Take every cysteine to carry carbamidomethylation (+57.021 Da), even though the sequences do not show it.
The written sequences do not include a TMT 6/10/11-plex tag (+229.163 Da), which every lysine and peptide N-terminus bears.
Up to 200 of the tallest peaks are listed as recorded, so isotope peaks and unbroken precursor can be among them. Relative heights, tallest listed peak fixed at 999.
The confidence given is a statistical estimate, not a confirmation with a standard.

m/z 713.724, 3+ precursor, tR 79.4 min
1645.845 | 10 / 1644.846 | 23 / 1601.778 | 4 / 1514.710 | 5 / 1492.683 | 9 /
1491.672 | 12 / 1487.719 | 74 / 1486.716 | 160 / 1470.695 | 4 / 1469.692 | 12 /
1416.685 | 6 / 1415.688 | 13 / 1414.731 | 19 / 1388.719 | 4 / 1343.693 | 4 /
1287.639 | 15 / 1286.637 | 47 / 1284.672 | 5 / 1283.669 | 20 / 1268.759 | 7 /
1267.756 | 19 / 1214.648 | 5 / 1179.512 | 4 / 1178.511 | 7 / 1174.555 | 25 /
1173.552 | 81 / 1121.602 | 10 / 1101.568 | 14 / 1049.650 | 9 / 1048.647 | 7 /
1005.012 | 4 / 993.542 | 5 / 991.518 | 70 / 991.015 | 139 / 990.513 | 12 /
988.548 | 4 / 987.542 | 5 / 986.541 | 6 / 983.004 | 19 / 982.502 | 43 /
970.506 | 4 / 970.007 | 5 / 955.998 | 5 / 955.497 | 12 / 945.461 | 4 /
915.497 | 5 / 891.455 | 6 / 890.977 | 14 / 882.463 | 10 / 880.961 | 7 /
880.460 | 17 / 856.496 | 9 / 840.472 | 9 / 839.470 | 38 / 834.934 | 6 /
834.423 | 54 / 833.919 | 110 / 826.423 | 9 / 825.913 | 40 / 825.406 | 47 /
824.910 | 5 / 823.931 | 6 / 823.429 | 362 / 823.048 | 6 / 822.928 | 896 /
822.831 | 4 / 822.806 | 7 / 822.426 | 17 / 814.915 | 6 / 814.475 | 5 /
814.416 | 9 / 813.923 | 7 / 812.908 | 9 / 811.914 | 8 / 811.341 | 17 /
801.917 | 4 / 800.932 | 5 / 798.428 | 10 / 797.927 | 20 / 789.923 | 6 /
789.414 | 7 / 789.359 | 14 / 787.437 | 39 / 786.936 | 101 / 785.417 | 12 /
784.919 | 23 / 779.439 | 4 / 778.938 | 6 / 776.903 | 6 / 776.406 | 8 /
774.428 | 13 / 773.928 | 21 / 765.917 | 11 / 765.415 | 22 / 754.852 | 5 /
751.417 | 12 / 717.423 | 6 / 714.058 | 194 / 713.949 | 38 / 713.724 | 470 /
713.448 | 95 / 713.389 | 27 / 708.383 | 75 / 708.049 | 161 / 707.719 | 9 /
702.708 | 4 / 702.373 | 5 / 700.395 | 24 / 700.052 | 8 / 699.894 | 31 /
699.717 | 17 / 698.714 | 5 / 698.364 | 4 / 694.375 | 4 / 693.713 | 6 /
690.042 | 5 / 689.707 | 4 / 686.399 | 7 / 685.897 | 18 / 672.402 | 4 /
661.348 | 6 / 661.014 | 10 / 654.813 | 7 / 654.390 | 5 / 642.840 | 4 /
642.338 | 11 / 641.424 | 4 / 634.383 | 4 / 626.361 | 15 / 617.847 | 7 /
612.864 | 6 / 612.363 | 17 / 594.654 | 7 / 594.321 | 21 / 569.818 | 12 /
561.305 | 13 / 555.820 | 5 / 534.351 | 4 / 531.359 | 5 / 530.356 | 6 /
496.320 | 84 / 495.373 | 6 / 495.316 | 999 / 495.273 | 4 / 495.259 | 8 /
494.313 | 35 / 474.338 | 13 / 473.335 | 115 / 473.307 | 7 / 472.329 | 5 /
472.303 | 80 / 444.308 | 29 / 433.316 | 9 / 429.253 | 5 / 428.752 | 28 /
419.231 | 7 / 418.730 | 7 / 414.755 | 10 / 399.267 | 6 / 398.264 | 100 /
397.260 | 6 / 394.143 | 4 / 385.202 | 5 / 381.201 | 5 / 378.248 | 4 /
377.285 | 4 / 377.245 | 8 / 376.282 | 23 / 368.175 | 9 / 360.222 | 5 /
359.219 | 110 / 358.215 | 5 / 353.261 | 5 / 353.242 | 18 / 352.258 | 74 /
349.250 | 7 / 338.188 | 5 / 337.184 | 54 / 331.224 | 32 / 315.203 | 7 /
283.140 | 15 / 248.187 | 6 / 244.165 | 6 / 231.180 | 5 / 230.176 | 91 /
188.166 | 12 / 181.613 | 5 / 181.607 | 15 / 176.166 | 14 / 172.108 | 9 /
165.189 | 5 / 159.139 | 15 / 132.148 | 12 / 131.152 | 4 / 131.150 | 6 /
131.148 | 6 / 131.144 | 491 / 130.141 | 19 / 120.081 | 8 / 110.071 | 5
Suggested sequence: EIPMRPGQLFMDPK with a sodium ion in place of a proton (+21.982 Da); the site is not settled - 90%
Precursor neutral mass: 2138.150 Da
Peak annotations: reporter (131.144), p^3+ (713.724), p^3+ isotope (714.058), p-NH3^3+ (708.049), y2 (473.335), b12^2+ (833.919), b2 (472.303), p-NH3^3+ isotope (708.383), b12^2+ isotope (834.423), b12-NH3^2+ (825.406), b12-NH3^2+ isotope (825.913), b5-NH3 (839.470), b10^2+ (699.894), a2 (444.308), b5^2+ (428.752), b10^2+ isotope (700.395), y1 (376.282), b11^2+ (765.415), y13^3+ (594.321), y9 (1283.669), reporter (130.141), b9^2+ (626.361), int PGQ (283.140), y13^2+ (890.977), y2 isotope (474.338), b8-NH3^2+ (561.305), b8^2+ (569.818), y9^2+ (642.338), b11^2+ isotope (765.917), b8-NH3 (1121.602), b5-NH3 isotope (840.472), b5 (856.496), p-H2O^3+ (707.719), imm. F (120.081), b9-NH3^2+ (617.847), y13^3+ isotope (594.654), b2 isotope (473.307), reporter (131.150), reporter (131.148), b7-NH3 (993.542), b5^2+ isotope (429.253), b12-H2O^2+ (824.910), int PMR (385.202), y9 isotope (1284.672), reporter (131.152), y1 isotope (377.285), y9^2+ isotope (642.840)

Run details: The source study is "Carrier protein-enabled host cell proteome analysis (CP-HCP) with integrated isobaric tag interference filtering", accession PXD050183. The sample derives from Escherichia coli. Recorded for this sample: strain: DH5-alpha; material: cell lysate digest; medium: LB broth. The proteins were cleaved with trypsin. For these measurements the instrument was Orbitrap Fusion and fragmentation was done by HCD.